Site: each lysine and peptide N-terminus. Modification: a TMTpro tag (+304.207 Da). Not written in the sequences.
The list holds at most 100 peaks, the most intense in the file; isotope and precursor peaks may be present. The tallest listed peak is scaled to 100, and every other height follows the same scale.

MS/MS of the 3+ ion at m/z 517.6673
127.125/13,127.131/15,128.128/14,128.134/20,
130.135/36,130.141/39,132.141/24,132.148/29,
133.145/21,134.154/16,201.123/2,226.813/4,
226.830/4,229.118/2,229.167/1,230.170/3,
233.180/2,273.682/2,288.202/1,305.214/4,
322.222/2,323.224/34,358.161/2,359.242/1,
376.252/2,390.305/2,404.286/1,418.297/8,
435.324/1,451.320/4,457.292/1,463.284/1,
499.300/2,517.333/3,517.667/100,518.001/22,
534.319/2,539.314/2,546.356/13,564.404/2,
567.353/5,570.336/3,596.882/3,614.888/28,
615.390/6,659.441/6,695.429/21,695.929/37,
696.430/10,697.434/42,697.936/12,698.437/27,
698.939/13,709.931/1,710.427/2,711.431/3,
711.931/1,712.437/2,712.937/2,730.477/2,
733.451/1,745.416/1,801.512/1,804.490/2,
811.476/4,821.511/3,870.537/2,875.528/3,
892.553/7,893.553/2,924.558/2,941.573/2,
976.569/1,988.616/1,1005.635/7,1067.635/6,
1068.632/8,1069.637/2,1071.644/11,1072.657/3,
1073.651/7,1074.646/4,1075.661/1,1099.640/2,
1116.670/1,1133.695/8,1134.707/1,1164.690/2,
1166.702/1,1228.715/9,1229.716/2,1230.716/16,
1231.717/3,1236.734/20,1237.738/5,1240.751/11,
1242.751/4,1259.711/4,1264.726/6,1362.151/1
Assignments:
y(1) +K 451.320
y(4) +DRV 821.511
y(5) +A 892.553
y(6) +L 1005.635
y(7) +Q 1133.695
y(7)++ 567.353
b(1) +I 418.297
b(2) +Q 546.356
b(3) +L 659.441
b(4) +A 730.477
y(4)-NH3 804.490
y(5)-NH3 875.528
y(6)-NH3 988.616
y(7)-NH3 1116.670
a(1) 390.305
precursor+++ 517.667
cleaved tag 305.214
tag reporter 127.125
tag reporter 127.131
tag reporter 128.128
tag reporter 128.134
tag reporter 130.135
tag reporter 130.141
tag reporter 132.141
tag reporter 132.148
tag reporter 133.145
tag reporter 134.154
precursor+++ isotope 518.001
y(5) isotope 893.553
y(7) isotope 1134.707
Call: IQLADRVK
ID confidence: 70%
Other possibilities: anything else, 30%
Measured neutral mass: 1549.980 Da

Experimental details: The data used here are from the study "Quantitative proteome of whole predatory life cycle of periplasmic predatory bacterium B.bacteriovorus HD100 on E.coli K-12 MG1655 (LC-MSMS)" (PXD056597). The sample originates from Bdellovibrio bacteriovorus HD100. The digesting enzyme was trypsin. Instrument: Orbitrap Fusion Lumos.